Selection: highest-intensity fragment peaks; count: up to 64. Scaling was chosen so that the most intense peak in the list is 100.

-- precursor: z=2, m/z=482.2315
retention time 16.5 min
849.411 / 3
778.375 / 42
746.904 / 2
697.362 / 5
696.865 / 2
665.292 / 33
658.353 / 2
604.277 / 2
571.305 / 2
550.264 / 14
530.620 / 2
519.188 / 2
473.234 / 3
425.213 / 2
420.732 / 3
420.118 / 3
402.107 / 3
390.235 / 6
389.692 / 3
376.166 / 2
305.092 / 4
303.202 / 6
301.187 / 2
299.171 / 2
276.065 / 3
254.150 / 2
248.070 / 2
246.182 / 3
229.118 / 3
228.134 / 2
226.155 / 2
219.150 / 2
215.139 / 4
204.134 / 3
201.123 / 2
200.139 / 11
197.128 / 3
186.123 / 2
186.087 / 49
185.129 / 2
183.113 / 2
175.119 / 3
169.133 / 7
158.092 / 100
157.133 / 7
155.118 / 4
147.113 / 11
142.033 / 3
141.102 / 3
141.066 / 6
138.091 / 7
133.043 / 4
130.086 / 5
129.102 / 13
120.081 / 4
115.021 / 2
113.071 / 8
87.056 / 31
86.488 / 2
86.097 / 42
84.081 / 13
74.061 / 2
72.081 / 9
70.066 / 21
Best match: [+57.0215]-GALDC[+57.0215]SGVK
Estimated confidence: medium
Runners-up: none
Measured neutral mass: 962.448 Da
Peak identities: a2+ at 158.092, b2+ at 186.087, y7+ at 778.375, imm. L/I at 86.097, y6+ at 665.292, a1+ at 87.056, y5+ at 550.264, y1-H2O+ at 129.102, imm. K-NH3 at 84.081, y1+ at 147.113, imm. V at 72.081, int(AL-CO) at 157.133, y4+ at 390.235, y3+ at 303.202, y1-NH3+ at 130.086, int(C[+57.0215]SG) at 305.092, imm. C(cam) at 133.043, y7++ at 389.692, y2+ at 246.182, int(DC[+57.0215]SG) at 420.118, y8+ at 849.411, int(DC[+57.0215]) at 276.065, int(LD) at 229.118, y8++ at 425.213, int(LD-CO) at 201.123, int(AL) at 185.129, b3+ at 299.171, int(C[+57.0215]S) at 248.070

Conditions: Recorded for this sample: method: data-dependent acquisition. The proteins underwent trypsin digestion. Acquired with HCD fragmentation.